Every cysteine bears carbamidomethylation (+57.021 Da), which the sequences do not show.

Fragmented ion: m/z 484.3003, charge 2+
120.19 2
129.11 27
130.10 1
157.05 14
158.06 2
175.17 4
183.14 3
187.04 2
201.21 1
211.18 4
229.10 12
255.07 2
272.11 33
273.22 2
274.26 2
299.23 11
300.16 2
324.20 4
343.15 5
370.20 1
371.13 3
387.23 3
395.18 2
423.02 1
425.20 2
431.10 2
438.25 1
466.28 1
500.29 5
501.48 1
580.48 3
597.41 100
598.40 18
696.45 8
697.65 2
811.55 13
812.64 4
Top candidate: ALLAIDVPR (prob. 55%); or PLALAVLDR (prob. 5%); or anything else (prob. 40%)
Measured neutral mass: 966.586 Da
Peak labels for the leading candidate:
120.19 2 ?
129.11 27 ?
130.10 1 ?
157.05 14 y1-H2O or a2
158.06 2 ?
175.17 4 y1
183.14 3 ?
187.04 2 ?
201.21 1 ?
211.18 4 ?
229.10 12 ?
255.07 2 ?
272.11 33 y2
273.22 2 ?
274.26 2 ?
299.23 11 ?
300.16 2 ?
324.20 4 ?
343.15 5 ?
370.20 1 ?
371.13 3 y3
387.23 3 ?
395.18 2 ?
423.02 1 ?
425.20 2 ?
431.10 2 ?
438.25 1 ?
466.28 1 ?
500.29 5 ?
501.48 1 ?
580.48 3 ?
597.41 100 b6
598.40 18 b6+i
696.45 8 b7
697.65 2 b7+i
811.55 13 ?
812.64 4 ?

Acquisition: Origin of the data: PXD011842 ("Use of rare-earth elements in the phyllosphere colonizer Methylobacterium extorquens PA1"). The sample was prepared from Methylorubrum extorquens PA1. Sample conditions: strain: PA1; material: bacterial cells. The digest was prepared with trypsin. For these measurements the instrument was Orbitrap Fusion and fragmentation was done by HCD. Fragments were measured at unit resolution, so match them within 0.5 m/z.